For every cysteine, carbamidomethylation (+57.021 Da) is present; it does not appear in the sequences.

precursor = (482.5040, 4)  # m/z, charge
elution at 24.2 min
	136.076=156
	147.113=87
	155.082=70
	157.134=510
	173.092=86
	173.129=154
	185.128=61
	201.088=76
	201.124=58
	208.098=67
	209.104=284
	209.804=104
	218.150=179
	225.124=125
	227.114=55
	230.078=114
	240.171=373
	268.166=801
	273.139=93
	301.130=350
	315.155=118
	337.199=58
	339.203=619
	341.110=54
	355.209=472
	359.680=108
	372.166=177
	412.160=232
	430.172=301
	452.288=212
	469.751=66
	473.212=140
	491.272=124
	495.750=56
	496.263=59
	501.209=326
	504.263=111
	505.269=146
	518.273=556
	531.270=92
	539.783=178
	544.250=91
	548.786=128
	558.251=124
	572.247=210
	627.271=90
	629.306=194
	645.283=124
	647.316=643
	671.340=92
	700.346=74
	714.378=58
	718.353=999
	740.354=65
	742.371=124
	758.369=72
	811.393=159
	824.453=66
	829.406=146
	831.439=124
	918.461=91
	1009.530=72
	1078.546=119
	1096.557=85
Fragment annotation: 718.353 [y6] | 268.166 [b2] | 647.316 [y5] | 339.203 [b3] | 518.273 [y4] | 157.134 [int(AL-CO)] | 355.209 [y3] | 240.171 [a2] | 301.130 [int(YH)] | 501.209 [int(AEYH)] | 430.172 [int(EYH)] | 209.104 [int(HA)] | 412.160 [int(EYH-H2O)] | 452.288 [b4] | 629.306 [y5-H2O] | 218.150 [y2] | 539.783 [b11-H2O 2+] | 372.166 [int(YHA)] | 136.076 [imm Y] | 505.269 [b10 2+] | 548.786 [b11 2+] | 831.439 [y7] | 1078.546 [b11-H2O] | 315.155 [y5-H2O 2+] | 230.078 [int(DGG)] | 359.680 [y6 2+] | 918.461 [y8] | 147.113 [y1] | 173.092 [int(AE-CO)] | 1096.557 [b11] | 201.088 [int(AE)] | 700.346 [y6-H2O] | 1009.530 [b10] | 824.453 [b7] | 469.751 [b9 2+] | 185.128 [int(AL)] | 496.263 [b10-H2O 2+] | 201.124 [y2-NH3] | 337.199 [y3-H2O]
Suggested sequence: [Delta:H(2)C(2)]-LQALKEDGGASLAEYHAK (90%)
Calculated mass: 1925.9847 Da
Precursor error: +1.1 ppm
Measured neutral mass: 1925.987 Da
Stretches of unproven order: L1-Q2, K5-D7

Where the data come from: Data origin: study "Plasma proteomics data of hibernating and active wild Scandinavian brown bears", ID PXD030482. The sample comes from Ursus arctos arctos. Sample details: material: blood plasma (EDTA); extract: 50K MWCO filter permeate. The protein sample was treated with trypsin for digestion. MS2 spectra: HCD, acquired on Q Exactive HF.